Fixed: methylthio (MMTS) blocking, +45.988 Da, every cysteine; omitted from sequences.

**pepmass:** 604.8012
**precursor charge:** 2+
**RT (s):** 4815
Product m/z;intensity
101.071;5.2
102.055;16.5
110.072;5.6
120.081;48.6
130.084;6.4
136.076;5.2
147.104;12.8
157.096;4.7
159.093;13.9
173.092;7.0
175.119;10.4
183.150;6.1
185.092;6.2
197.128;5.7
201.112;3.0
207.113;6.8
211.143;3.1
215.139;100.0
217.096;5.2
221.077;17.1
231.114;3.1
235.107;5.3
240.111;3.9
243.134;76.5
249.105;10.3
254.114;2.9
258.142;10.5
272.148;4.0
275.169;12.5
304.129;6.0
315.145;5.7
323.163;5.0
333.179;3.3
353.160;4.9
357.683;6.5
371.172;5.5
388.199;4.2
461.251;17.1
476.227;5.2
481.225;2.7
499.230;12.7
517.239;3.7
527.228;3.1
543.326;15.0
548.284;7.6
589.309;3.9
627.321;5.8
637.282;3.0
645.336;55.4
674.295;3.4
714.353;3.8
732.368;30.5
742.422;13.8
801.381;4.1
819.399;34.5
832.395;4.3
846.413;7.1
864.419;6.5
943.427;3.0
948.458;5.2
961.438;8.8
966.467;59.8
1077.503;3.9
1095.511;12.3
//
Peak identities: 275.169: y2, 461.251: y3, 548.284: y4, 645.336: y5, 732.368: y6, 819.399: y7, 966.467: y8, 1095.511: y9, 243.134: b2, 130.084: y1-NH3, 258.142: y2-NH3, 627.321: y5-H2O, 714.353: y6-H2O, 357.683: y6-H2O++, 948.458: y8-H2O, 1077.503: y9-H2O, 215.139: a2, 157.096: int. SP-CO, 185.092: int. SP, 207.113: int. FS-CO, 217.096: int. FS-H2O, 235.107: int. FS, 315.145: int. WQ, 353.160: int. PSW-H2O, 371.172: int. PSW, 499.230: int. PSWQ, 101.071: imm(Q), 102.055: imm(E), 120.081: imm(F), 159.093: imm(W)
Peptide: LEFSSPSWQK (confidence 99%)
Molecular formula: C56H81N13O17
Calculated mass: 1207.5873 Da
Intensity explained: 74%
Cleavages seen: 8 of 9
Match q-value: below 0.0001
Protein match: Nucleolin (NCL, P15771)
Measured neutral mass: 1207.588 Da
Residues whose order the peaks leave open: Q9-K10

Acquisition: The sample was taken from Gallus gallus. Protease used: trypsin. Analysis was carried out on Q Exactive.